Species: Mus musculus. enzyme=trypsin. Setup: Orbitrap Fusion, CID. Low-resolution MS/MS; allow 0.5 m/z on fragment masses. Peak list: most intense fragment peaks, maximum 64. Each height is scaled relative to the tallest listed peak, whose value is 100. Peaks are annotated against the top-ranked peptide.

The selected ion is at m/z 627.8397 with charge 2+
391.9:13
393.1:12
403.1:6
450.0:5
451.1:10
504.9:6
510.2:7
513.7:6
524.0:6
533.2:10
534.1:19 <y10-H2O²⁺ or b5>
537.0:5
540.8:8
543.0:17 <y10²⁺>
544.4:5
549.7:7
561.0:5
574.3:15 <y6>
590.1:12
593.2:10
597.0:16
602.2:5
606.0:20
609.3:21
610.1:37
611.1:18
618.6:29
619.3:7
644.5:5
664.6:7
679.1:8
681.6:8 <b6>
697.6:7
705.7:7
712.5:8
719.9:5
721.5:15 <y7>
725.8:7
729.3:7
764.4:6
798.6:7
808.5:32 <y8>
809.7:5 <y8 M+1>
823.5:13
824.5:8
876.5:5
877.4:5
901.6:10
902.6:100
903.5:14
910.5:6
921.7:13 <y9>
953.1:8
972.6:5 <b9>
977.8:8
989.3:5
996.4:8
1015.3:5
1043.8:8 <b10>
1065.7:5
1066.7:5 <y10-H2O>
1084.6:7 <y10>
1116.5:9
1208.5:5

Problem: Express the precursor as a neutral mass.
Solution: With 1.00728 as the proton mass, (m/z − 1.00728) × 2 = 1253.665 Da.

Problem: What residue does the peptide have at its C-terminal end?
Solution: It is lysine (K).

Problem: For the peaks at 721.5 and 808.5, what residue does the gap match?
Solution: The observed gap, 87.0, agrees with the residue mass of serine (S), 87.0.

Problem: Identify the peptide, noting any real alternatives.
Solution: VAYISFGPHAGK(+8), 99%

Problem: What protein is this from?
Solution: Large ribosomal subunit protein eL14 (Rpl14, Q9CR57), residues 12 to 23 (not unique: other genes encoding it, 1).

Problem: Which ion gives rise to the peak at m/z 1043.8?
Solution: That peak, m/z 1043.8, is b10: the first 10 residues (VAYISFGPHA), charge 1+.

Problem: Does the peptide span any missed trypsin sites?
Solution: No.